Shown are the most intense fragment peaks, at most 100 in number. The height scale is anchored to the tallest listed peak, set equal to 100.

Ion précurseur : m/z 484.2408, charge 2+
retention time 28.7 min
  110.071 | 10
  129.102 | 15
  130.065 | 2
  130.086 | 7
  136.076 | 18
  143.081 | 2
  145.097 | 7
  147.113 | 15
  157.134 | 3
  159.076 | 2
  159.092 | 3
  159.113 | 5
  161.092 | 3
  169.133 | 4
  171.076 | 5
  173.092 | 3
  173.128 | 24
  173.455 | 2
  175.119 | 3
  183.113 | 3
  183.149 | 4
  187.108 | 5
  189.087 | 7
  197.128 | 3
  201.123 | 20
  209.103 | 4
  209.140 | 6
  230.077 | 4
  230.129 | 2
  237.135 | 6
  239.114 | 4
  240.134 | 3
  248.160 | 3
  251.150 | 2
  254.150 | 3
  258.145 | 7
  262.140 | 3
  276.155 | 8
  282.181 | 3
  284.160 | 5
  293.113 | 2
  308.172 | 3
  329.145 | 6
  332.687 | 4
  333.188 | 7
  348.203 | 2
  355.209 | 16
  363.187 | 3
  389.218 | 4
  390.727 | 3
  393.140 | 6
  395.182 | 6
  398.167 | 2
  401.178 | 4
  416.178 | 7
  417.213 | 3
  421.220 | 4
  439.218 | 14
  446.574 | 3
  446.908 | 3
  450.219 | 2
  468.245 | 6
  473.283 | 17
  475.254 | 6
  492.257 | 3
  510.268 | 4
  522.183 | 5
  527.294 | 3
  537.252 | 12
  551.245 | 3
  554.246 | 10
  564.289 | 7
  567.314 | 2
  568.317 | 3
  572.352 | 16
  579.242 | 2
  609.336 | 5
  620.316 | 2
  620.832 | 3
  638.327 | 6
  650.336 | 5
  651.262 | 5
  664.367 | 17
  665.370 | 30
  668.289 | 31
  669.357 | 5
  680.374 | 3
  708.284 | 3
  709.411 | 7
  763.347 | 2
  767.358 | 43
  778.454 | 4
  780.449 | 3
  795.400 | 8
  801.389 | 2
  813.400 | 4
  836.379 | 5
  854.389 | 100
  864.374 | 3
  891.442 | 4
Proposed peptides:
#1 ISVNDYEK, 99%
Modifications: none | Elemental formula: C42H66N10O16 | Calculated mass: 966.4658 Da | Explained intensity: 50% | Bond coverage: 7 of 7 | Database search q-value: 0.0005 | Organism: Sulfurospirillum multivorans | Observed mass: 966.467 Da | Order taken from the database: none
Fragment assignments: 129.102 y1-H2O, 130.086 y1-NH3, 136.076 Imm-Y, 147.113 y1, 159.113 int. SV-CO, 173.128 a2, 183.113 b2-H2O, 187.108 int. SV, 201.123 b2, 230.077 int. ND, 258.145 y2-H2O, 276.155 y2, 282.181 b3-H2O, 293.113 int. YE, 329.145 int. VND, 393.140 int. NDY, 416.178 int. SVND, 439.218 y3, 522.183 int. NDYE, 554.246 y4, 651.262 y5-NH3, 668.289 y5, 767.358 y6, 836.379 y7-H2O, 854.389 y7

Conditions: The study covers Sulfurospirillum multivorans and Sulfurospirillum cavolei NBRC 109482. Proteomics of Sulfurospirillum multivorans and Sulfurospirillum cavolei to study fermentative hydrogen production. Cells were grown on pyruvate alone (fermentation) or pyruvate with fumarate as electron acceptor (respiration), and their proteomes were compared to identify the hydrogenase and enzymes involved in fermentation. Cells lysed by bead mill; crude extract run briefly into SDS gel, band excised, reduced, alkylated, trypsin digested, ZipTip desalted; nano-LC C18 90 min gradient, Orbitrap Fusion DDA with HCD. Sample conditions: material: cells; extract: crude extract, short SDS gel cleanup. Proteins were digested with trypsin. The peptide ions were fragmented by HCD; the mass spectrometer was Orbitrap Fusion.